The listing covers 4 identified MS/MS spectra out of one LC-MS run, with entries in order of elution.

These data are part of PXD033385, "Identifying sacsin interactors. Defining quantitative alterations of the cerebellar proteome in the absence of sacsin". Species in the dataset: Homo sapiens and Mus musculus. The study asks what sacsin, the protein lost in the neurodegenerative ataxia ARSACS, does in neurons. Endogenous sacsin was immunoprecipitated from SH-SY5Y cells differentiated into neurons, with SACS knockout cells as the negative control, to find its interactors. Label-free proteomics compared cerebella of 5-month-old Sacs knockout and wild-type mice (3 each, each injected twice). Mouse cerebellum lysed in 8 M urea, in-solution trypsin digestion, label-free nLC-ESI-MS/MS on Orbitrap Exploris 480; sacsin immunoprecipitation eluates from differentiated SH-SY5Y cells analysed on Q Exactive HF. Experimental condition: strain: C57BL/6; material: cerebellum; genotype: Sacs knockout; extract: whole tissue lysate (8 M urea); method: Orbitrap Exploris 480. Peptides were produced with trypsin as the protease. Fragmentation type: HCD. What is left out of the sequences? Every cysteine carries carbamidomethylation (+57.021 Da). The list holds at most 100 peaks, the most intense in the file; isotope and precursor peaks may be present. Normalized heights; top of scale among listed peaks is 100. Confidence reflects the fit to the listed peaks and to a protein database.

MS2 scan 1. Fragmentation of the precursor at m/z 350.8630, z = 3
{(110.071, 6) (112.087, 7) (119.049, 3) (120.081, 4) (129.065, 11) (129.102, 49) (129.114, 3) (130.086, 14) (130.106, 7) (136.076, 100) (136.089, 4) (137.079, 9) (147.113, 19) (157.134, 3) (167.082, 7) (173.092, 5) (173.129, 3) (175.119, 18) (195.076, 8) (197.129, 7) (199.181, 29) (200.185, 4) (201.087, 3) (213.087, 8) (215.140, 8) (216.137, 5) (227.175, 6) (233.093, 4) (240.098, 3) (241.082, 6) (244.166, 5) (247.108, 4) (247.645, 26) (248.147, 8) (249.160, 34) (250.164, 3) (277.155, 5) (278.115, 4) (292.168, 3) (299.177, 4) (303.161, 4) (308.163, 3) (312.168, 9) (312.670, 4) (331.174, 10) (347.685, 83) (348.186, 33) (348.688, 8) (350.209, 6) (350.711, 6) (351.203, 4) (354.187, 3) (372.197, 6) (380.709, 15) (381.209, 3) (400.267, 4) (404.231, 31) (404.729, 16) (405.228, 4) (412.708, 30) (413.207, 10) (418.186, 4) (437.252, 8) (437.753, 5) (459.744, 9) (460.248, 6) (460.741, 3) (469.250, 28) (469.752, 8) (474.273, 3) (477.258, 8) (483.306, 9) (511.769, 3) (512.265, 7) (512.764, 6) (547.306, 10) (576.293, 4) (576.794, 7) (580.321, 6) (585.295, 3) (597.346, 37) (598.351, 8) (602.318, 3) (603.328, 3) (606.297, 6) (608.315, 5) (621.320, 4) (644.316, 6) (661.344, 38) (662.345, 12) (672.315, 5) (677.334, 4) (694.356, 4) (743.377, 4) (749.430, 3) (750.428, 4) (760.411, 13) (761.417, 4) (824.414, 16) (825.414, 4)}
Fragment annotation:
147.113	y(1)
244.166	y(2)
400.267	y(3)
547.306	y(4)
661.344	y(5)
331.174	y(5)(2+)
824.414	y(6)
412.708	y(6)(2+)
469.250	y(7)(2+)
227.175	b(2)
129.102	y(1)-H2O
130.086	y(1)-NH3
483.306	y(4)-CH4SO
597.346	y(5)-CH4SO
644.316	y(5)-NH3
299.177	y(5)-CH4SO(2+)
760.411	y(6)-CH4SO
380.709	y(6)-CH4SO(2+)
437.252	y(7)-CH4SO(2+)
460.741	y(7)-NH3(2+)
199.181	a(2)
418.186	int(NM[+15.9949]R)
112.087	Imm-R-NH3
129.114	Imm-R
136.076	Imm-Y
130.106	y(1)-H2O 13C
137.079	Imm-Y 13C
200.185	a(2) 13C
381.209	y(6)-CH4SO(2+) 13C
413.207	y(6)(2+) 13C
437.753	y(7)-CH4SO(2+) 13C
469.752	y(7)(2+) 13C
598.351	y(5)-CH4SO 13C
662.345	y(5) 13C
761.417	y(6)-CH4SO 13C
825.414	y(6) 13C
Putative peptide: ILYNM[+15.9949]RPK
Estimated confidence: almost certain
Observed mass: 1049.567 Da

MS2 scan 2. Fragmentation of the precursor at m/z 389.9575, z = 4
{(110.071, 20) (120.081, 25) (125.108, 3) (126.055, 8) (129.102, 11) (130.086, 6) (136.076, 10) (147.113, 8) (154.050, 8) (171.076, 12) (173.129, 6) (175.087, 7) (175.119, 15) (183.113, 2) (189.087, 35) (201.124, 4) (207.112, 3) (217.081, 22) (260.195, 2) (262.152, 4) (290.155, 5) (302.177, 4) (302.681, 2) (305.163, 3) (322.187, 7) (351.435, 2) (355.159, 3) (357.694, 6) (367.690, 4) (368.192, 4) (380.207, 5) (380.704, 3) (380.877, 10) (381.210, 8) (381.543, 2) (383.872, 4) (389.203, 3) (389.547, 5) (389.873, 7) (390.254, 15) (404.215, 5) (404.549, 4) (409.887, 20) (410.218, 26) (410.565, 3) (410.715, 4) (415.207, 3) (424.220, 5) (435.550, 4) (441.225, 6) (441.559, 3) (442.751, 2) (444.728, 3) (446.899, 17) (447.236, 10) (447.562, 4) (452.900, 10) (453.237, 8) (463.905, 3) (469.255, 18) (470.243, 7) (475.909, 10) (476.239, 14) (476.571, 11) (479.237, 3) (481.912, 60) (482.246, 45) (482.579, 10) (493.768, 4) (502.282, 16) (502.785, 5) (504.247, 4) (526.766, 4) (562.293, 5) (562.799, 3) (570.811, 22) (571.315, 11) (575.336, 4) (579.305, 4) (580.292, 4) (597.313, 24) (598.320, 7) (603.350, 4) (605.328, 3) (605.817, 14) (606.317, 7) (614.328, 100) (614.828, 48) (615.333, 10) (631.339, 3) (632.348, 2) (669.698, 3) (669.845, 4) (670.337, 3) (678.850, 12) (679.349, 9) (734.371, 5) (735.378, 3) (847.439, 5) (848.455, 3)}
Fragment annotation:
175.119	y(1)
322.187	y(2)
469.255	y(3)
597.313	y(4)
734.371	y(5)
367.690	y(5)(2+)
502.282	y(7)(2+)
570.811	y(8)(2+)
380.877	y(8)(3+)
614.328	y(9)(2+)
409.887	y(9)(3+)
678.850	y(10)(2+)
452.900	y(10)(3+)
481.912	y(11)(3+)
201.124	b(2)
305.163	y(2)-NH3
579.305	y(4)-H2O
580.292	y(4)-NH3
493.768	y(7)-NH3(2+)
562.293	y(8)-NH3(2+)
605.328	y(9)-H2O(2+)
605.817	y(9)-NH3(2+)
669.845	y(10)-H2O(2+)
670.337	y(10)-NH3(2+)
183.113	b(2)-H2O
173.129	a(2)
189.087	int(SE-CO)
217.081	int(SE)
110.071	Imm-H
120.081	Imm-F
368.192	y(5)(2+) 13C
381.210	y(8)(3+) 13C
381.543	y(8)(3+) 13C2
410.218	y(9)(3+) 13C
453.237	y(10)(3+) 13C
482.246	y(11)(3+) 13C
482.579	y(11)(3+) 13C2
502.785	y(7)(2+) 13C
562.799	y(8)-NH3(2+) 13C
571.315	y(8)(2+) 13C
598.320	y(4) 13C
606.317	y(9)-NH3(2+) 13C
614.828	y(9)(2+) 13C
615.333	y(9)(2+) 13C2
679.349	y(10)(2+) 13C
735.378	y(5) 13C
Putative peptide: LSESHRLHQFFR
Estimated confidence: almost certain
Observed mass: 1555.801 Da

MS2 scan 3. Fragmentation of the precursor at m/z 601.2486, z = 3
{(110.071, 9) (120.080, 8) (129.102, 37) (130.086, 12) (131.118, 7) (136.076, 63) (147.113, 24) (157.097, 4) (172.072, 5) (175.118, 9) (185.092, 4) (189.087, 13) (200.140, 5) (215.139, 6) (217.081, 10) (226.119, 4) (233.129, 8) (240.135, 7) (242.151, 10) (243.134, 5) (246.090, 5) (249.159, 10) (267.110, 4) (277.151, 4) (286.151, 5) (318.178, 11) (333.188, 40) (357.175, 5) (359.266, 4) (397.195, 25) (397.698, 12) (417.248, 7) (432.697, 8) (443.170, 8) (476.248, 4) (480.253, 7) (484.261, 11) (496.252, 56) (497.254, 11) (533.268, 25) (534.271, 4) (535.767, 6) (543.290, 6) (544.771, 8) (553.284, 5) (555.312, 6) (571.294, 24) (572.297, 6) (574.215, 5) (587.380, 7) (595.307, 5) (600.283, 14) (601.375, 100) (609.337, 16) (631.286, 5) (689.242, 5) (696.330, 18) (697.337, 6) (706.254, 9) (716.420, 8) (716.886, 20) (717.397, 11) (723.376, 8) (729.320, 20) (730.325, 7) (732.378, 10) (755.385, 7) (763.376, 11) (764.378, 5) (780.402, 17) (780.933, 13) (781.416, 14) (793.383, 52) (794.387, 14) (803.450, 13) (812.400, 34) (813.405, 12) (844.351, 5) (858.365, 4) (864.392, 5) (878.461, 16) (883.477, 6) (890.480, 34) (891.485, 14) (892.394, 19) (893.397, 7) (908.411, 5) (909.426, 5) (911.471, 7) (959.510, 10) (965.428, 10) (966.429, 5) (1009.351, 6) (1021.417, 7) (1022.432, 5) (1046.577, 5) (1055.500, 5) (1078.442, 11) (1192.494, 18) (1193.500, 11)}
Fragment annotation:
147.113	y(1)
476.248	y(5)
533.268	y(6)
696.330	y(7)
793.383	y(8)
397.195	y(8)(2+)
908.411	y(9)
965.428	y(10)
246.090	b(3)
1009.351	b(11)
129.102	y(1)-H2O
130.086	y(1)-NH3
1192.494	y(12)-H2O
443.170	b(6)-H2O
574.215	b(7)-H2O
689.242	b(8)-NH3
172.072	int(GGG)
136.076	Imm-Y
397.698	y(8)(2+) 13C
534.271	y(6) 13C
697.337	y(7) 13C
794.387	y(8) 13C
966.429	y(10) 13C
1193.500	y(12)-H2O 13C
Putative peptide: MGGGGTMNMGDPYGSGGQK
Estimated confidence: almost certain
Observed mass: 1800.724 Da
Probable co-eluting peptide: RQAQSPSGVSSEVEVLK (3+, m/z 600.99): y(3) 359.266, b(4) 484.261, b(5) 571.294, y(5) 587.380, y(6) 716.420, y(7) 803.450, b(8) 812.400, y(8) 890.480, b(9) 911.471, y(10) 1046.577

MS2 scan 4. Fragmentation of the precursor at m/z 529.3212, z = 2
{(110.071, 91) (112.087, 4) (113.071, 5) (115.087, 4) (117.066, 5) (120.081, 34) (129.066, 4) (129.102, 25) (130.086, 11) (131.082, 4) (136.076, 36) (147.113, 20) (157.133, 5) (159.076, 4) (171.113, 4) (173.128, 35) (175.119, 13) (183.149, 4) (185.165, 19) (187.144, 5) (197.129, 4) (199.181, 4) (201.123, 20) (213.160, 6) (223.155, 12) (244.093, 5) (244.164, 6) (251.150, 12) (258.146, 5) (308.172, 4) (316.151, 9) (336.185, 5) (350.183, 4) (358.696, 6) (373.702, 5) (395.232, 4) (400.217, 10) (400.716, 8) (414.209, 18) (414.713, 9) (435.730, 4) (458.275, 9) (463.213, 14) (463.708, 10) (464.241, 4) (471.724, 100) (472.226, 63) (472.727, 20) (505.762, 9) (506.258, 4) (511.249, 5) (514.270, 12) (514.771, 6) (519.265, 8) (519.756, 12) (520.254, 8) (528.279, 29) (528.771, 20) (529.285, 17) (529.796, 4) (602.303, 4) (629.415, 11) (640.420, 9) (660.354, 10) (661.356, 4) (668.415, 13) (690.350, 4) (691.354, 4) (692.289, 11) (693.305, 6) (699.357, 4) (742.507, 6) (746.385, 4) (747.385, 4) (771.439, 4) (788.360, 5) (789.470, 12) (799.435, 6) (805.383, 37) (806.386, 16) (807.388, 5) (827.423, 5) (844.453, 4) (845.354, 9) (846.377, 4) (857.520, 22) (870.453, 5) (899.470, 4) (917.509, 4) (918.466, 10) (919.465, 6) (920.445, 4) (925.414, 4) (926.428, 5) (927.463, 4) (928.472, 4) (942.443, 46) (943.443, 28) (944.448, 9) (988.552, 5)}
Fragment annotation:
147.113	y(1)
629.415	y(5)
857.520	y(7)
201.123	b(2)
316.151	b(3)
129.102	y(1)-H2O
130.086	y(1)-NH3
173.128	a(2)
112.087	Imm-R-NH3
Putative peptide: SLDINVLRK
Estimated confidence: highly likely
Observed mass: 1056.628 Da